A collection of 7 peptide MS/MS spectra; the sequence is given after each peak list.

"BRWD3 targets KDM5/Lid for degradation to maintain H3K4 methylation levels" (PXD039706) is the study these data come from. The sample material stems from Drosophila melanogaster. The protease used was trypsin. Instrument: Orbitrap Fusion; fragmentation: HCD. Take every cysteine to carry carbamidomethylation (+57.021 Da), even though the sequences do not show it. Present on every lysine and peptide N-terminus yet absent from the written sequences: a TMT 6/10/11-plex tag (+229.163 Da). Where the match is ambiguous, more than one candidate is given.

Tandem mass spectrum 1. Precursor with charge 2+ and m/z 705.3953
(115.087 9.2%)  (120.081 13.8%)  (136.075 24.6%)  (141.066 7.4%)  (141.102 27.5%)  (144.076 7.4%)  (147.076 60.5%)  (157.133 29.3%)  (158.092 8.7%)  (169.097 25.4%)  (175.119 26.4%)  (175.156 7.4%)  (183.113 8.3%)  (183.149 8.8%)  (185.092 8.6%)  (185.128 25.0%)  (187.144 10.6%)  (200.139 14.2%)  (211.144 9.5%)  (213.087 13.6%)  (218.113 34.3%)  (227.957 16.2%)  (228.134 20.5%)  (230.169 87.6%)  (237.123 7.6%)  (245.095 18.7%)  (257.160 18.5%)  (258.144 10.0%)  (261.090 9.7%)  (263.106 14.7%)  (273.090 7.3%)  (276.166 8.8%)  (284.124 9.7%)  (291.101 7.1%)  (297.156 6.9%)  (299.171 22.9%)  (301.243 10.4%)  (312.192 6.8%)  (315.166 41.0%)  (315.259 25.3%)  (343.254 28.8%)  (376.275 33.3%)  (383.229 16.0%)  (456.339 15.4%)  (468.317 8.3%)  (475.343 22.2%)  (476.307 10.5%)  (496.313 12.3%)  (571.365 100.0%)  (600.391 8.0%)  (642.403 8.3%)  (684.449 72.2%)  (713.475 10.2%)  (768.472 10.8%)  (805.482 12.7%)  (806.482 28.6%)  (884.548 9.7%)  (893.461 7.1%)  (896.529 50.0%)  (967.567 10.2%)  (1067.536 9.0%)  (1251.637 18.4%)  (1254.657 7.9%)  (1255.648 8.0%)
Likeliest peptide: ILDLPDAQPAQ (confidence 0.99)
Error: -0.3 ppm | Precursor neutral mass: 1408.776 Da
Fragment matches: y1 +Q 147.076; y2 +A 218.113; y3 +P 315.166; y10 1067.536; b1 +I 343.254; b2 +L 456.339; b3 +D 571.365; b4 +L 684.449; b6 +PD 896.529; b7 +A 967.567; y3-H2O 297.156; a1 315.259; int PDA 284.124; intact tag 230.169

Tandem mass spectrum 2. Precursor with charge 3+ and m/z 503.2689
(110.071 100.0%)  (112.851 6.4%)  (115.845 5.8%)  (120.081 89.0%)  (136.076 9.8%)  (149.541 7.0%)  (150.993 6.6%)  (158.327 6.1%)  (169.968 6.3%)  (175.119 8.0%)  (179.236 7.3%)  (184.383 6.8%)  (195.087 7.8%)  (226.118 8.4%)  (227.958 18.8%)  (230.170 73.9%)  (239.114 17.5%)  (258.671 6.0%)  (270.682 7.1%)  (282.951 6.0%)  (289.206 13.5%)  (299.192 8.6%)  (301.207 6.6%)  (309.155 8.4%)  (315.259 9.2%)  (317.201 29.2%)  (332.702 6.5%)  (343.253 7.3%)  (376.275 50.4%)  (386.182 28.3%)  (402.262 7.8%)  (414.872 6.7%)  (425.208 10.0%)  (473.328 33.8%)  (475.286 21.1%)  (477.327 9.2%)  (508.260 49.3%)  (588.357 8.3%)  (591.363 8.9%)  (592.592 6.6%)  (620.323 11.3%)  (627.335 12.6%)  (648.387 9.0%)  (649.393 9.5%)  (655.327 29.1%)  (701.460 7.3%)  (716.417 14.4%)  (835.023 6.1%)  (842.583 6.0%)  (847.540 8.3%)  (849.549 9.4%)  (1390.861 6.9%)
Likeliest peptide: YDFHGGEPK (confidence 0.98)
Error: -1.6 ppm | Precursor neutral mass: 1506.785 Da
Fragment matches: y1 +K 376.275; y2 +P 473.328; y5 +GGE 716.417; b2 +YD 508.260; b3 +F 655.327; b5++ +HG 425.208; a3 627.335; int HG 195.087; imm H 110.071; imm F 120.081; imm Y 136.076; intact tag 230.170

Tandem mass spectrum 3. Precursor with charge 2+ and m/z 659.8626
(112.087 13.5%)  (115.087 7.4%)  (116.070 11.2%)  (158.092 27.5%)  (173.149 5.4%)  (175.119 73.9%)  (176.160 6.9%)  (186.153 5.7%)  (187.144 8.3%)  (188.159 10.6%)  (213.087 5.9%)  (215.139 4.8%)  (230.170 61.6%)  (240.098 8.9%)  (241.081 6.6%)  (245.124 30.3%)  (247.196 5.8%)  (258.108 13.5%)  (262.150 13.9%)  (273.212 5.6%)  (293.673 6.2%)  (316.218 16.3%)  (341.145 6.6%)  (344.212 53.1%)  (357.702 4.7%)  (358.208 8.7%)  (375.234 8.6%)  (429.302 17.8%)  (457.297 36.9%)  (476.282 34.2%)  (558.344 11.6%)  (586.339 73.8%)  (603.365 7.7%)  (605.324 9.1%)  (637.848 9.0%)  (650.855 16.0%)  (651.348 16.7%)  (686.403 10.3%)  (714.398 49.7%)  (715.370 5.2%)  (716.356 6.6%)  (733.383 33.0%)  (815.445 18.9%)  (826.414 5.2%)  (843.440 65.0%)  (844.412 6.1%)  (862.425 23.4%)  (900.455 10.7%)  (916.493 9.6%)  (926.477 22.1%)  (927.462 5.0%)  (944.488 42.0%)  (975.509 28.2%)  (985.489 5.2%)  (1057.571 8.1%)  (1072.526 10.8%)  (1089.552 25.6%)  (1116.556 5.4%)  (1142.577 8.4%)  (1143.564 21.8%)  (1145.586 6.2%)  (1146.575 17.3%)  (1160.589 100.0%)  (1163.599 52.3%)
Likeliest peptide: NLEQETLSR (confidence 0.99)
Error: +1.1 ppm | Precursor neutral mass: 1317.711 Da
Fragment matches: y1 +R 175.119; y2 +S 262.150; y3 +L 375.234; y4 +T 476.282; y5 +E 605.324; y6 +Q 733.383; y7 +E 862.425; y8 +L 975.509; b1 +N 344.212; b2 +L 457.297; b3 +E 586.339; b4 +Q 714.398; b5 +E 843.440; b6 +T 944.488; b7 +L 1057.571; y1-NH3 158.092; y2-NH3 245.124; y3-NH3 358.208; y6-H2O 715.370; y6-NH3 716.356; y7-H2O 844.412; b5-NH3 826.414; b6-H2O 926.477; b6-NH3 927.462; a1 316.218; a2 429.302; a3 558.344; a4 686.403; a5 815.445; a6 916.493; prec-H2O++ 650.855; prec-NH3++ 651.348; int TL-CO 187.144; int TL 215.139; int EQ-H2O 240.098; int EQ 258.108; imm R-NH3 112.087; intact tag 230.170

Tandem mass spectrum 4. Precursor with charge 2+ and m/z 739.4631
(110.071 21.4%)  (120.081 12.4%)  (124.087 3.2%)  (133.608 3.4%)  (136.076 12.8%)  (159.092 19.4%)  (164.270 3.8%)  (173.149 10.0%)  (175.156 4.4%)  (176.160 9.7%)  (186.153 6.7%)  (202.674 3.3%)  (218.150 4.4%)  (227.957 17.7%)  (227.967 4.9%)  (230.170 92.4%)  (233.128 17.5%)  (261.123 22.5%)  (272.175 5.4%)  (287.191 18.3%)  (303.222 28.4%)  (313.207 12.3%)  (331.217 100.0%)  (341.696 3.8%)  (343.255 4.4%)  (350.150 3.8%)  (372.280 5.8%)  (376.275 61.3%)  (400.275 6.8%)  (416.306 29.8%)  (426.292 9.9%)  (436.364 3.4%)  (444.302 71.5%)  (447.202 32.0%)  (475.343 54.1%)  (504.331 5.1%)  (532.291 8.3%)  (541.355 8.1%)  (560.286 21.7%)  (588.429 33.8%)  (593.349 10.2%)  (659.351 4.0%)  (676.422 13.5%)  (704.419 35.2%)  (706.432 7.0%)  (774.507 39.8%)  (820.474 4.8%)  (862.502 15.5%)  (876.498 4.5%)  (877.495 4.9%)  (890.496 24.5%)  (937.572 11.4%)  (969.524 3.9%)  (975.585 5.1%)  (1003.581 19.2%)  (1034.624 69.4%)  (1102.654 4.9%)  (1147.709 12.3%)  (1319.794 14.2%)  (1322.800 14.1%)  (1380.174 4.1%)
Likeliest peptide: TLPYWIVK (confidence 0.99)
Error: +0.4 ppm | Precursor neutral mass: 1476.912 Da
Fragment matches: y1 +K 376.275; y2 +V 475.343; y3 +I 588.429; y4 +W 774.507; y5 +Y 937.572; y6 +P 1034.624; y7 +L 1147.709; b1 +T 331.217; b2 +L 444.302; b3 +P 541.355; b4 +Y 704.419; b5 +W 890.496; b6 +I 1003.581; b7 +V 1102.654; b2-H2O 426.292; a1 303.222; a2 416.306; a4 676.422; a5 862.502; a6 975.585; int PY-CO 233.128; int PY 261.123; int YW 350.150; int PYW 447.202; int LPYW 560.286; int PYWIV 659.351; imm Y 136.076; imm W 159.092; intact tag 230.170

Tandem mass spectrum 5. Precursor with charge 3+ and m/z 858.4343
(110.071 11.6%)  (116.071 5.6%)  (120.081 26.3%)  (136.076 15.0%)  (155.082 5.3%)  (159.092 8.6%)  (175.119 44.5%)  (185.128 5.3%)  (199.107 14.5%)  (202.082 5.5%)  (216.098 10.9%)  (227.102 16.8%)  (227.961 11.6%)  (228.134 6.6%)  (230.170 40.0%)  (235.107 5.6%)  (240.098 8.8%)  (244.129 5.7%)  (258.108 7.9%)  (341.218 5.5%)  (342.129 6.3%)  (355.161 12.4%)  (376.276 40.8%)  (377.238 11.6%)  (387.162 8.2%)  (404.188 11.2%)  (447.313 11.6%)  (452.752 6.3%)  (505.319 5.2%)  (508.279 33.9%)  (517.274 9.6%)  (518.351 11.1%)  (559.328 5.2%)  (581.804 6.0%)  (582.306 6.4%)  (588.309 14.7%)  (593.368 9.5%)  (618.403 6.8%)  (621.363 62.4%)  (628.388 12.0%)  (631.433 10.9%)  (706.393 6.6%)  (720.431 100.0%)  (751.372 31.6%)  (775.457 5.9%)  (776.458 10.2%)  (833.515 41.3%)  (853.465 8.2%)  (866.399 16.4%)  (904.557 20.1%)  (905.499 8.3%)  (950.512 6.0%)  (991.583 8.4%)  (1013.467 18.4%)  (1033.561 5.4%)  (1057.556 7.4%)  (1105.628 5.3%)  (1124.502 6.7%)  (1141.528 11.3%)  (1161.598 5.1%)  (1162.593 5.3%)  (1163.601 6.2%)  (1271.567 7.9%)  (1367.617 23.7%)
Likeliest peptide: FMLVLASNTPEQFDYAINDR (confidence 0.99)
Error: -0.9 ppm | Precursor neutral mass: 2572.281 Da
Fragment matches: y1 +R 175.119; y3 +ND 404.188; y4 +I 517.274; y5 +A 588.309; y6 +Y 751.372; y7 +D 866.399; y8 +F 1013.467; y9 +Q 1141.528; y11 +PE 1367.617; b1 +F 377.238; b2 +M 508.279; b3 +L 621.363; b4 +V 720.431; b5 +L 833.515; b6 +A 904.557; b7 +S 991.583; b8 +N 1105.628; y3-NH3 387.162; y9-NH3 1124.502; a3 593.368; int LA 185.128; int TP 199.107; int SN 202.082; int NT 216.098; int PE 227.102; int IN 228.134; int YA 235.107; int EQ-H2O 240.098; int EQ 258.108; int PEQ 355.161; imm F 120.081; imm Y 136.076; intact tag 230.170

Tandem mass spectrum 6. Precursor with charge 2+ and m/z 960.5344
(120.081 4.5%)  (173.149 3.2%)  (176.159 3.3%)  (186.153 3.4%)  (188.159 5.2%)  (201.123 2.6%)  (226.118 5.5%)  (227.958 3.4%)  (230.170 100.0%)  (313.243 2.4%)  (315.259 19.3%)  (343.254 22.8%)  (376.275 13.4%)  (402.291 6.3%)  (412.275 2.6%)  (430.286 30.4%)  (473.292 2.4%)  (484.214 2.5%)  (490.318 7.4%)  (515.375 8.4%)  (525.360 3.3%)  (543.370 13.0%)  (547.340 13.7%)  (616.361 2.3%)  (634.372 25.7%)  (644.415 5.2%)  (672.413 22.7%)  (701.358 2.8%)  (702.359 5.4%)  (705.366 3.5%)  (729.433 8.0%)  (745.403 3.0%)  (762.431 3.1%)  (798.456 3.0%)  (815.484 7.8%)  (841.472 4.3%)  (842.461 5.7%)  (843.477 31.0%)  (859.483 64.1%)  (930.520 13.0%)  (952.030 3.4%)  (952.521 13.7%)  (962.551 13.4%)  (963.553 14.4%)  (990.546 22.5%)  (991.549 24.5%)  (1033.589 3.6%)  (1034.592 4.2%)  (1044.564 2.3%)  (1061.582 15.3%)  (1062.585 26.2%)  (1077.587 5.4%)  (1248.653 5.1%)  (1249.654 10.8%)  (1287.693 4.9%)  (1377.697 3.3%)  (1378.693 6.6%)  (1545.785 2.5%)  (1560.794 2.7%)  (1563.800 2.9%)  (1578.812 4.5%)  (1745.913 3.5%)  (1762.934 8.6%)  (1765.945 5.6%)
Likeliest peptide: LSLEGNFAPQSGNK (confidence 0.99)
Error: +1.3 ppm | Precursor neutral mass: 1919.054 Da
Fragment matches: y1 +K 376.275; y2 +N 490.318; y3 +G 547.340; y4 +S 634.372; y5 +Q 762.431; y6 +P 859.483; y7 +A 930.520; y8 +F 1077.587; y10 +GN 1248.653; y11 +E 1377.697; b1 +L 343.254; b2 +S 430.286; b3 +L 543.370; b4 +E 672.413; b5 +G 729.433; b6 +N 843.477; b7 +F 990.546; b8 +A 1061.582; y2-NH3 473.292; y4-H2O 616.361; y5-NH3 745.403; y6-H2O 841.472; y6-NH3 842.461; y13-NH3 1560.794; b2-H2O 412.275; b3-H2O 525.360; b8-NH3 1044.564; a1 315.259; a2 402.291; a3 515.375; a4 644.415; a6 815.484; a7 962.551; a8 1033.589; int SL 201.123; int PQ 226.118; int PQSGN 484.214; imm F 120.081; intact tag 230.170; a7 13C 963.553; b7 13C 991.549; a8 13C 1034.592

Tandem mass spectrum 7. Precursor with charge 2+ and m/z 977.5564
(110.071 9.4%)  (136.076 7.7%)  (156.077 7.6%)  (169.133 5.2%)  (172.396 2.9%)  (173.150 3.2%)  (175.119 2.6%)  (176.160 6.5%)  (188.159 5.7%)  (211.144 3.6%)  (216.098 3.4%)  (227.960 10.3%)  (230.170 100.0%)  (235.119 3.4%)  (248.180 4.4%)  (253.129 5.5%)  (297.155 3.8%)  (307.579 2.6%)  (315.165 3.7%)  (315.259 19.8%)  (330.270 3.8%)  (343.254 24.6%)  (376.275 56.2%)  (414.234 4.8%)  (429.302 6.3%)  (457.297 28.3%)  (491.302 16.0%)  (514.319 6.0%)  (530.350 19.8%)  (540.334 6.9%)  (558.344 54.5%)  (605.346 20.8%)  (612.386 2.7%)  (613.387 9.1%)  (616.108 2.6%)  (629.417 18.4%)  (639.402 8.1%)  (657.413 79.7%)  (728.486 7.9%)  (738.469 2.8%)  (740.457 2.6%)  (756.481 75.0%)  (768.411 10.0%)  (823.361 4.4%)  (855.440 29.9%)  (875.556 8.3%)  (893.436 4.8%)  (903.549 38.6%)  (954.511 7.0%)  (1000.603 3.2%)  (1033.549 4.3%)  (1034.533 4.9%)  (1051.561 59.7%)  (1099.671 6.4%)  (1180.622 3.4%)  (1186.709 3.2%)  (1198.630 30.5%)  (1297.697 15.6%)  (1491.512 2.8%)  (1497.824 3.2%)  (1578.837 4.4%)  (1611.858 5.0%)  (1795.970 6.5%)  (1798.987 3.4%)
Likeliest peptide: LNTVVFPVSYNDK (confidence 0.99)
Error: +0.3 ppm | Precursor neutral mass: 1953.098 Da
Fragment matches: y1 +K 376.275; y2 +D 491.302; y3 +N 605.346; y4 +Y 768.411; y5 +S 855.440; y6 +V 954.511; y7 +P 1051.561; y8 +F 1198.630; y9 +V 1297.697; y11 +TV 1497.824; y12 +N 1611.858; b1 +L 343.254; b2 +N 457.297; b3 +T 558.344; b4 +V 657.413; b5 +V 756.481; b6 +F 903.549; b7 +P 1000.603; b8 +V 1099.671; b9 +S 1186.709; b12 +YND 1578.837; y7-H2O 1033.549; y7-NH3 1034.533; y8-H2O 1180.622; b3-H2O 540.334; b4-H2O 639.402; b5-H2O 738.469; a1 315.259; a2 429.302; a3 530.350; a4 629.417; a5 728.486; a6 875.556; int NT 216.098; int NTV-H2O 297.155; int NTV 315.165; int NTVV 414.234; imm Y 136.076; intact tag 230.170